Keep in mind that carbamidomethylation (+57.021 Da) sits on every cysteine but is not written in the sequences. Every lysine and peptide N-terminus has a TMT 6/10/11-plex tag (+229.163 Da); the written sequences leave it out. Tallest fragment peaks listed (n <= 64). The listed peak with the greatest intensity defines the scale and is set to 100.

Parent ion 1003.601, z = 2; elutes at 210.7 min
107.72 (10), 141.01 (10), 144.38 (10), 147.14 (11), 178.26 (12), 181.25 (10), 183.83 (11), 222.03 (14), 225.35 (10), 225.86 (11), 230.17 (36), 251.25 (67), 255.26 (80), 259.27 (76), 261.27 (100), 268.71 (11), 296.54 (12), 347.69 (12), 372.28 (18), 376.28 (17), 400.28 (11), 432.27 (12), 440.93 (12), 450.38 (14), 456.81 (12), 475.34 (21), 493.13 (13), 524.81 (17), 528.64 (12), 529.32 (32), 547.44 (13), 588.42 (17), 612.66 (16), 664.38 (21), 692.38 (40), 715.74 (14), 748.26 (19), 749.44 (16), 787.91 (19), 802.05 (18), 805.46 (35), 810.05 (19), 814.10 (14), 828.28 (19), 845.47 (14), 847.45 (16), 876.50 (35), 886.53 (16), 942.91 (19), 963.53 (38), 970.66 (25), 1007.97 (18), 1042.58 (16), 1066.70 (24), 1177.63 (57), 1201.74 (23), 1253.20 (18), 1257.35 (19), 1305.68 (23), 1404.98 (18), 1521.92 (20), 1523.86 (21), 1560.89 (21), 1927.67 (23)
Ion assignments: y1+ = 376.28; y2+ = 475.34; y3+ = 588.42; y9+ = 1201.74; b2+ = 400.28; b3+ = 529.32; b4+ = 692.38; b5+ = 805.46; b6+ = 876.50; b7+ = 963.53; b9+ = 1177.63; b10+ = 1305.68; a2+ = 372.28; a4+ = 664.38; intact tag = 230.17
Leading candidate: GLEYLASVDQLLVK
How sure: very strong
Modifications: only the fixed ones
Elemental formula: C87[13C]8H158N18[15N]2O26
Matched intensity: 30%
Cleavages seen: 11 of 13
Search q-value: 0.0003
Organism: Mytilus galloprovincialis
Observed mass: 2005.187 Da
Stretches of unproven order: G1-L2, V8-D9

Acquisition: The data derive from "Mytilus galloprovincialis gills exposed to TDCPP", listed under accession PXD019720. The sample was prepared from Mytilus galloprovincialis. Conditions of this sample: run type: fraction series; material: gills; mixed conditions: control, solvent control (acetone) and TDCPP 10 µg/L at 7 and 28 days; extract: high pH reversed-phase peptide fraction; fraction: fraction 6. The proteins were cleaved with trypsin. Measured on LTQ Orbitrap Elite.